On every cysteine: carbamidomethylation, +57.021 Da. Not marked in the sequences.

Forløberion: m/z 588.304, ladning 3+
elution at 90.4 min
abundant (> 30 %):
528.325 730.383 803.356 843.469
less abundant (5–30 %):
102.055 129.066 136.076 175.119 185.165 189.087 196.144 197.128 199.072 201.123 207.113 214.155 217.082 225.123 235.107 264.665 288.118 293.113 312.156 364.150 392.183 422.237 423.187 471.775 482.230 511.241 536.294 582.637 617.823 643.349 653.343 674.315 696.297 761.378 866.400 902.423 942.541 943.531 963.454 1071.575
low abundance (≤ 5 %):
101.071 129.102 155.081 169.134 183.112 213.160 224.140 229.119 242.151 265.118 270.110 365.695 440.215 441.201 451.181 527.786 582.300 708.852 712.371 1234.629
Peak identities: 175.12 y1, 528.33 y4, 264.67 y4^2+, 643.35 y5, 730.38 y6, 365.70 y6^2+, 843.47 y7, 422.24 y7^2+, 942.54 y8, 471.78 y8^2+, 1071.58 y9, 536.29 y9^2+, 1234.63 y10, 617.82 y10^2+, 653.34 y11^2+, 761.38 y13^2+, 242.15 b2, 712.37 y6-H2O, 527.79 y9-NH3^2+, 708.85 y12-H2O^2+, 224.14 b2-H2O, 225.12 b2-NH3, 312.16 b3-NH3, 440.22 b4-H2O, 441.20 b4-NH3, 674.32 b6-H2O, 803.36 b7-H2O, 902.42 b8-H2O, 101.07 a1, 214.16 a2, 582.30 precursor-H2O^3+, 183.11 internal IS-H2O, 185.17 internal VL-CO, 189.09 internal SE-CO, 199.07 internal SE-H2O, 201.12 internal IS, 207.11 internal AY-CO, 213.16 internal VL, 217.08 internal SE, 229.12 internal EV, 235.11 internal AY, 265.12 internal YE-CO, 270.11 internal SEA-H2O, 288.12 internal SEA, 293.11 internal YE, 364.15 internal EAY, 392.18 internal YEV, 451.18 internal SEAY, 102.06 imm. E, 136.08 imm. Y, 582.64 precursor-H2O^3+ M+1
Proposed peptides:
  QISEAYEVLSDPQKR (99%)
Modified residues: none
Chemical formula: C76H123N21O27
Neutral mass: 1761.890 Da

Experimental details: Proteins were proteolysed with trypsin. Analysis was carried out on Q Exactive.